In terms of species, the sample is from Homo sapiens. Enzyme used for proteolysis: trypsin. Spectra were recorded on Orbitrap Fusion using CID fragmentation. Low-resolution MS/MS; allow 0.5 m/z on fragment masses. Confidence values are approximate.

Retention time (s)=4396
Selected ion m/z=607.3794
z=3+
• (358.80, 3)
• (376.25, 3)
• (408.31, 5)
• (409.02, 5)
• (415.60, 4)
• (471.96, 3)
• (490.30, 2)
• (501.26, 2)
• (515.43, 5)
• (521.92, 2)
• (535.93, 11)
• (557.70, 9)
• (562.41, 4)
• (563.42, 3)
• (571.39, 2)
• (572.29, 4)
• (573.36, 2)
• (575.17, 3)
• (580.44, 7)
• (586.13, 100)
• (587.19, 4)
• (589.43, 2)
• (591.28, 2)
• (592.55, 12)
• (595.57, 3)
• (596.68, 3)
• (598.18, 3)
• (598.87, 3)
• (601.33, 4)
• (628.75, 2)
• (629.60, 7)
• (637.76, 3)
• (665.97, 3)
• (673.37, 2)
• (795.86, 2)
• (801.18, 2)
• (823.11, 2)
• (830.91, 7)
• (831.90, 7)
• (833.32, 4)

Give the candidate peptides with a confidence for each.
[+229.1629]-K[+229.1629]EILQIM[+15.9949]NK[+229.1629] (confidence 99%)

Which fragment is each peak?
376.25: y(1) +K[+229.1629], 490.30: y(2) +N, 535.93: b(5)++, 592.55: b(6)++ +I

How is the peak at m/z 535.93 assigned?
m/z 535.93 is b(5)++: the first 5 residues (KEILQ), charge 2+.